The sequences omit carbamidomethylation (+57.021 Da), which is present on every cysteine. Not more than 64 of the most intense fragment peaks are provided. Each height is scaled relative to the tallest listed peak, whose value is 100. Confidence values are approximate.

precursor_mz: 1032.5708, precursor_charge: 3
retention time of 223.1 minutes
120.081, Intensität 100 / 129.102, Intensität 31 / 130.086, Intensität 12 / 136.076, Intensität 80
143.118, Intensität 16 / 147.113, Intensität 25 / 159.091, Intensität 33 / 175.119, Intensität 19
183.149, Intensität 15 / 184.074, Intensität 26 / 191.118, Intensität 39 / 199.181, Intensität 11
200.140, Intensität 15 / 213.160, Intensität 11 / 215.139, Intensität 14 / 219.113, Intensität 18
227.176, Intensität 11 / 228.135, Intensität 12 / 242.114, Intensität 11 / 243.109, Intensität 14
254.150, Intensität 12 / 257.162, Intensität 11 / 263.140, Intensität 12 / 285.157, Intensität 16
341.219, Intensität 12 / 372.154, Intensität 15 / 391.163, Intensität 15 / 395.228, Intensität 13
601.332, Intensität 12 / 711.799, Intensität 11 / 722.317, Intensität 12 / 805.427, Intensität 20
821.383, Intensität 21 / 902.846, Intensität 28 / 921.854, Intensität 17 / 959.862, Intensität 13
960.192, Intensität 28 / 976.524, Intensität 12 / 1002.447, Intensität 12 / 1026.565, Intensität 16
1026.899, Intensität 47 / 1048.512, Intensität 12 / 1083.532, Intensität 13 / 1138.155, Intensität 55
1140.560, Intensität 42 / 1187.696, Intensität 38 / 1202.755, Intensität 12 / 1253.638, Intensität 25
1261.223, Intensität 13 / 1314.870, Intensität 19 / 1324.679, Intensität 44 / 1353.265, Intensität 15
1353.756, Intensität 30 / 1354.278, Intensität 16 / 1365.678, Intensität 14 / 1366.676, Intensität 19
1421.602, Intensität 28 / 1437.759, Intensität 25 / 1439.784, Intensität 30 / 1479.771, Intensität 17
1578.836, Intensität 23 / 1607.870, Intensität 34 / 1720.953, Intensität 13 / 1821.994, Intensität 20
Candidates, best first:
- AFDGPSFVGGIILTLGLLAIGFMGFKYYK - 99%
Modifications: none
Theoretical neutral mass: 3094.6606 Da
Error: +9.7 ppm
Matched intensity: 66%
Backbone bonds with an ion: 17 of 28
Protein match: Uncharacterized protein (101735445, A0A8R1WHE0)
Position in protein: 179-207
Organism: Bombyx mori
Stretches of unproven order: A1-F2, D3-G4, P5-S6, G9-I11, G16-L17, F22-M23, G24-F25, K26-Y28
Fragment assignments: 147.11 y1; 601.33 y4; 805.43 y6; 1083.53 y8; 1140.56 y9; 1253.64 y10; 1324.68 y11; 1437.76 y12; 1607.87 y14; 1720.95 y15; 1821.99 y16; 1138.16 y21^2+; 1187.70 y22^2+; 1261.22 y23^2+; 1353.27 y25^2+; 959.86 y27^3+; 219.11 b2; 391.16 b4; 722.32 b7; 821.38 b8; 1048.51 b11; 129.10 y1-H2O; 130.09 y1-NH3; 191.12 a2; 1026.57 precursor-H2O^3+; 1026.90 precursor-NH3^3+; 199.18 int(II-CO); 215.14 int(LT); 227.18 int(II); 228.14 int(GGI); 242.11 int(GPS); 341.22 int(GGII); 120.08 imm. F; 136.08 imm. Y; 960.19 y27^3+ isotope; 1353.76 y25^2+ isotope

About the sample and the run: Species of origin: Bombyx mori. Sample conditions: extract: HILIC glycopeptide enrichment, trypsin in-solution digest. Digestion was done with trypsin. Instrument: Q Exactive HF (fragmentation by HCD).